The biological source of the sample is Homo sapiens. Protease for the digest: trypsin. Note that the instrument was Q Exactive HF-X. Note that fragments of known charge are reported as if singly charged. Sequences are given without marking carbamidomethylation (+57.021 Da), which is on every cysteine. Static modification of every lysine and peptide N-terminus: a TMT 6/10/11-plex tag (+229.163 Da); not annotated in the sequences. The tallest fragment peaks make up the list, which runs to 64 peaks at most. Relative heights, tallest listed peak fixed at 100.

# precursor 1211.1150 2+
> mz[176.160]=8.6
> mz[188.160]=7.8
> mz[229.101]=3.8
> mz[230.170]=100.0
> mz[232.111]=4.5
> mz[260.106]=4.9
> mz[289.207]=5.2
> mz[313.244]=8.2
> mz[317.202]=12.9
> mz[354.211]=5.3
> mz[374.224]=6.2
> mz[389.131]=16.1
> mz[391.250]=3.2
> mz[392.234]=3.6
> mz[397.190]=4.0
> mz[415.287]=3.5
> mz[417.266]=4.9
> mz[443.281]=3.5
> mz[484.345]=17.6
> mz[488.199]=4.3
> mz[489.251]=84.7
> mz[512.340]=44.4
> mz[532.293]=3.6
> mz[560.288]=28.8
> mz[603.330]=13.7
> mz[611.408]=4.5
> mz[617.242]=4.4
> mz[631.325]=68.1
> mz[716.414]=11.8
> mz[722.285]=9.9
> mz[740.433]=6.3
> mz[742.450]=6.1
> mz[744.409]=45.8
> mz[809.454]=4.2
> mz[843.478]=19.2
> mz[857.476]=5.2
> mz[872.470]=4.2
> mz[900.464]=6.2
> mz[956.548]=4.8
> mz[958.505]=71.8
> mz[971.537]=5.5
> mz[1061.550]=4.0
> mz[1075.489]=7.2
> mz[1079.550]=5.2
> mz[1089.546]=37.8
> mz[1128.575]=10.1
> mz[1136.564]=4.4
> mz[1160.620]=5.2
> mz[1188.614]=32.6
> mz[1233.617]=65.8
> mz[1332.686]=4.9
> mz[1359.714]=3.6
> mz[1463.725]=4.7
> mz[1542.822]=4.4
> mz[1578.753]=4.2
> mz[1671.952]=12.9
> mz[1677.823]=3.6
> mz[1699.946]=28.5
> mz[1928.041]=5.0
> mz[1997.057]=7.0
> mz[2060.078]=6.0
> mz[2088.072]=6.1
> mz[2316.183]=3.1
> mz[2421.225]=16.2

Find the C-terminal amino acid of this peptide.
Serine, written S.

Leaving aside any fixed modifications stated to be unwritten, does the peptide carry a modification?
No, none.

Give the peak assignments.
230.170 intact tag
489.251 b3
958.505 b8
631.325 b5
1233.617 y9
744.409 b6
512.340 internal-PGK
1089.546 b9
1188.614 b10
560.288 b4
1699.946 b13
843.478 b7
2421.225 precursor
389.131 internal-PMC
603.330 a5
1671.952 a13
317.202 b1
716.414 a6
722.285 y6
740.433 internal-PGKPM
374.224 b2
900.464 internal-PGKPMC
2088.072 b16
2060.078 a16
1079.550 y7
1160.620 a10
289.207 a1
1928.041 b15
260.106 internal-CV
1332.686 y10
1463.725 y11
611.408 internal-VPGK
232.111 internal-CV-CO
1136.564 y8
617.242 internal-PMCVE
488.199 internal-PMCV
1578.753 y12
1061.550 a9
229.101 internal-PM
532.293 a4
1677.823 y13
415.287 internal-GK
2316.183 b18

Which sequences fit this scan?
SGDAAIVDMVPGKPMCVES (99%)

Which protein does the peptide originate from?
Elongation factor 1-alpha 1 (EEF1A1, P68104), residues 396 to 414 (not unique: other genes encoding it, 1).

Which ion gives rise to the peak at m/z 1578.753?
Peak at m/z 1578.753, assigned y12: the last 12 residues (DMVPGKPMCVES), charge 1+.

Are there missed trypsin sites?
No missed cleavages.